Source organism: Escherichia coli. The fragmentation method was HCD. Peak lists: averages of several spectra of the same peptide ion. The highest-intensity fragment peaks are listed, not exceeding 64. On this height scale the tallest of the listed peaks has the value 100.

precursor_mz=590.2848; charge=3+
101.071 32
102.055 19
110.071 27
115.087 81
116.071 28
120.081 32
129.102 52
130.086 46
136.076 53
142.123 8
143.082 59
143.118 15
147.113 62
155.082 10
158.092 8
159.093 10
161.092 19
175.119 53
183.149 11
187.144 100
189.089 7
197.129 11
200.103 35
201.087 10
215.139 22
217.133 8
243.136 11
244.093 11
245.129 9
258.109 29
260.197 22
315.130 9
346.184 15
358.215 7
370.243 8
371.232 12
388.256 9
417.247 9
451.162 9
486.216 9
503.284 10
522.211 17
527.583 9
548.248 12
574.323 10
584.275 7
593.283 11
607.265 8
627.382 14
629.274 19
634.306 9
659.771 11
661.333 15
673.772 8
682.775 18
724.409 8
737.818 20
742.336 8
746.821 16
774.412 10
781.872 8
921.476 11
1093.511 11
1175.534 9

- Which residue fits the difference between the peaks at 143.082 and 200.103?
  A gap of 57.021 fits glycine (G), residue mass 57.021.

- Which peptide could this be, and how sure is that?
  AAGAELVGM[+15.9949]EDLADQIK plus a sodium ion in place of a proton (+21.982 Da), site not determined, probability 0.99

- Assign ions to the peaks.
  101.071 = Imm-Q; 102.055 = Imm-E; 115.087 = a2+; 129.102 = y1-H2O+; 130.086 = y1-NH3+; 143.082 = b2+; 147.113 = y1+; 200.103 = b3+; 260.197 = y2+; 315.130 = internal-ADQ; 370.243 = y3-H2O+; 371.232 = y3-NH3+; 388.256 = y3+; 503.284 = y4+; 574.323 = y5+